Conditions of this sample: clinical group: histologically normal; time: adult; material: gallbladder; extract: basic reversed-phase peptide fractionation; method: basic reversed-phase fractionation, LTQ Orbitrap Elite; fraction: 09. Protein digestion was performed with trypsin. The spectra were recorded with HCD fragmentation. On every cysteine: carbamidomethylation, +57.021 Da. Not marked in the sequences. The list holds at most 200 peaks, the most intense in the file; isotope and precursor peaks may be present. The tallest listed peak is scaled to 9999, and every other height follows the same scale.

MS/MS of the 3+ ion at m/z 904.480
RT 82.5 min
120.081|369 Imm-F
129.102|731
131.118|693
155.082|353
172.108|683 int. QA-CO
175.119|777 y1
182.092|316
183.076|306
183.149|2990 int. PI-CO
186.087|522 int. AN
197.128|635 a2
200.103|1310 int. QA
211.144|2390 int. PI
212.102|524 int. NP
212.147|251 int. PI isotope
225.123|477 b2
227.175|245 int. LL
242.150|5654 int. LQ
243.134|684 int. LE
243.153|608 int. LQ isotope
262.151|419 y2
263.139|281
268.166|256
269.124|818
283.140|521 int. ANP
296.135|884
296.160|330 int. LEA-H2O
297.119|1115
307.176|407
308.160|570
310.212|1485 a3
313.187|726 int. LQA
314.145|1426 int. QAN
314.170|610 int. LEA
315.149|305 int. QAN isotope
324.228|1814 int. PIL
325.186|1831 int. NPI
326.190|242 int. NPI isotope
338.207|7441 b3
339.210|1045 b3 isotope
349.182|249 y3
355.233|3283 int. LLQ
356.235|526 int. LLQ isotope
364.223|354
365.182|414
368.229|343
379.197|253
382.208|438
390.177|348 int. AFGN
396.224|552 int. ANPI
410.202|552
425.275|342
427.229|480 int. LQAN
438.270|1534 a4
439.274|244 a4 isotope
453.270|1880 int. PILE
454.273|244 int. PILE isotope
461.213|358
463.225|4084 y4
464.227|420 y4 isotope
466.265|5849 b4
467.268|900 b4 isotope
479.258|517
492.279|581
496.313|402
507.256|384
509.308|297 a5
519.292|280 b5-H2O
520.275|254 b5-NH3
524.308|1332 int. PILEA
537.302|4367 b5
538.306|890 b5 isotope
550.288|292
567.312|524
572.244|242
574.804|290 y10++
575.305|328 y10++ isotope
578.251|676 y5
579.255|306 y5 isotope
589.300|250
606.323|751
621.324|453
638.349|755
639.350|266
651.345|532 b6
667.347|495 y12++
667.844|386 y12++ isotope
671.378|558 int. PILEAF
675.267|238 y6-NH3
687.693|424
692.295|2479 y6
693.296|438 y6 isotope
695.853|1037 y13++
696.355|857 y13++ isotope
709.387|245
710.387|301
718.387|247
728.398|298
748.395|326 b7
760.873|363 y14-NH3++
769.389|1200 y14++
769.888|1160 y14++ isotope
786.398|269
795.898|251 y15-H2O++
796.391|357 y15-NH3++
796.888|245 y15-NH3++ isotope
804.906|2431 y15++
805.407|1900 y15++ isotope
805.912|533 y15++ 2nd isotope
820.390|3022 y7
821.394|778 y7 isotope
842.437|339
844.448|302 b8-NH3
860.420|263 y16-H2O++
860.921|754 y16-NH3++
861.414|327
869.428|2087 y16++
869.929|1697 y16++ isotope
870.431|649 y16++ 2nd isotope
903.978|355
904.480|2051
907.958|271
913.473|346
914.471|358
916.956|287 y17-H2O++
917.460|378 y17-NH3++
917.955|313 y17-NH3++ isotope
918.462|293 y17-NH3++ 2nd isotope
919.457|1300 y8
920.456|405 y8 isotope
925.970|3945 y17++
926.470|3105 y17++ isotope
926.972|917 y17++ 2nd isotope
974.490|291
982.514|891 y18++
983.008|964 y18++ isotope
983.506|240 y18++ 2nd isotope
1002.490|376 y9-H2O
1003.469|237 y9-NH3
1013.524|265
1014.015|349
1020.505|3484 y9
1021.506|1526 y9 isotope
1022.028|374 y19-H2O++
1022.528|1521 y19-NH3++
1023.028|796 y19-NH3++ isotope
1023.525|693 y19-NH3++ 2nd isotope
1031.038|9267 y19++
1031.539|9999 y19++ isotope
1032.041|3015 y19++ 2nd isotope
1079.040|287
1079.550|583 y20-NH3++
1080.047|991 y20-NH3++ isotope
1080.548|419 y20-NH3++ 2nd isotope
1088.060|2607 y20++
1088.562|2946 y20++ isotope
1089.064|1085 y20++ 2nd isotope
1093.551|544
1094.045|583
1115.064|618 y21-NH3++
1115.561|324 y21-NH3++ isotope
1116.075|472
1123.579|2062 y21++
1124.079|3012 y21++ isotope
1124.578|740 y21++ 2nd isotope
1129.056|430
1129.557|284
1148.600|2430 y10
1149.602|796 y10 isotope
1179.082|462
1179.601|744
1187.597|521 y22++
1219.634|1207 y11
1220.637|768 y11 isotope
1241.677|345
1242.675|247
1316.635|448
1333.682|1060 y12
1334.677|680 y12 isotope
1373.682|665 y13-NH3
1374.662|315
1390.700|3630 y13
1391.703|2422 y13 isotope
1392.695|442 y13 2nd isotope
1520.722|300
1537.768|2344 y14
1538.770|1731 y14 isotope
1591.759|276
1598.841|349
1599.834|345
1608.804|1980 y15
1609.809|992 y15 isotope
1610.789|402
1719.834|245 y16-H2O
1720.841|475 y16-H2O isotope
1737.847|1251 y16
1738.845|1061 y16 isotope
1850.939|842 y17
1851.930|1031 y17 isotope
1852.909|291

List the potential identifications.
[-17.0265]-QLLQANPILEAFGNAKTVKNDNSSR, probability 0.99

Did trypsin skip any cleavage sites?
Yes: after K16 and K19 (2 in all).

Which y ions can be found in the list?
y1, y2, y3, y4, y5, y6, y7, y8, y9, y10, y11, y12, y13, y14, y15, y16, y17, y18, y19, y20, y21 and y22.

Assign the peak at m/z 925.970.
The ion y17++ gives the peak at m/z 925.970; it corresponds to the last 17 residues (LEAFGNAKTVKNDNSSR), charge 2+.

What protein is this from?
Myosin-11 (MYH11, P35749), residues 217 to 241 (other genes whose proteins hold it: 2).